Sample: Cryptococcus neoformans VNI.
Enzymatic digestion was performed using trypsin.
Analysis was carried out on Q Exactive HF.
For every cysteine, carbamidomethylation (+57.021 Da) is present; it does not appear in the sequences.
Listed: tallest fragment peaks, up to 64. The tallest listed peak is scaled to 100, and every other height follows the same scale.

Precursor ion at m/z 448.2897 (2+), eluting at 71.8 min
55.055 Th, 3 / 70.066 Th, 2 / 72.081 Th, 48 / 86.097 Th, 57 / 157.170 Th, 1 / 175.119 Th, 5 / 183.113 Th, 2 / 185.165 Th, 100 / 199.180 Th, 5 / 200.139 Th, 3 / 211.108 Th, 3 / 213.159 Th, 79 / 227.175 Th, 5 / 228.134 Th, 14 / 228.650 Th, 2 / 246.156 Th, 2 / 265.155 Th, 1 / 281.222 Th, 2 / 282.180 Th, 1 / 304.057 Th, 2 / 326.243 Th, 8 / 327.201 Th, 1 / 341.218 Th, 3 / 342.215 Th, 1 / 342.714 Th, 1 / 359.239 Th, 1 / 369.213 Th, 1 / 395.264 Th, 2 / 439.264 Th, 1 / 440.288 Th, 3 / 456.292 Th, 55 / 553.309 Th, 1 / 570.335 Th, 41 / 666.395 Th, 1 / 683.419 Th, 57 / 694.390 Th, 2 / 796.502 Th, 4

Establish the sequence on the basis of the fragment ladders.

The neutral mass is 894.565 Da for the 2+ precursor at m/z 448.2897.

Series: y; read from: C-terminus; start: water plus a proton (19.018):
y1 175.119: +156.101 = R
y2 246.156: +71.037 = A
y3 359.239: +113.083 = L/I
y4 456.292: +97.053 = P
y5 570.335: +114.043 = N
y6 683.419: +113.084 = L/I
y7 796.502: +113.083 = L/I
What remains between the final y ion and the whole peptide (MH+)? 99.07 = V

Beginning at a proton (1.007), read the b ions from the N-terminus:
b2 213.159: +212.152 = possibly L/I + V
b3 326.243: +113.084 = L/I
b4 440.288: +114.045 = N

It matches VLLNPLAR, which is 894.565 Da by calculation. The ladders do not distinguish L from I.

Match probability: 0.99
What each peak is: 175.119 -> y1, 246.156 -> y2, 359.239 -> y3, 456.292 -> y4, 228.650 -> y4++, 570.335 -> y5, 683.419 -> y6, 342.215 -> y6++, 796.502 -> y7, 213.159 -> b2, 326.243 -> b3, 440.288 -> b4, 439.264 -> y4-NH3, 553.309 -> y5-NH3, 666.395 -> y6-NH3, 185.165 -> a2, 199.180 -> internal LL-CO, 200.139 -> internal LN-CO, 227.175 -> internal LL, 228.134 -> internal LN, 282.180 -> internal PLA, 341.218 -> internal LLN, 70.066 -> P immonium, 72.081 -> V immonium, 86.097 -> L/I immonium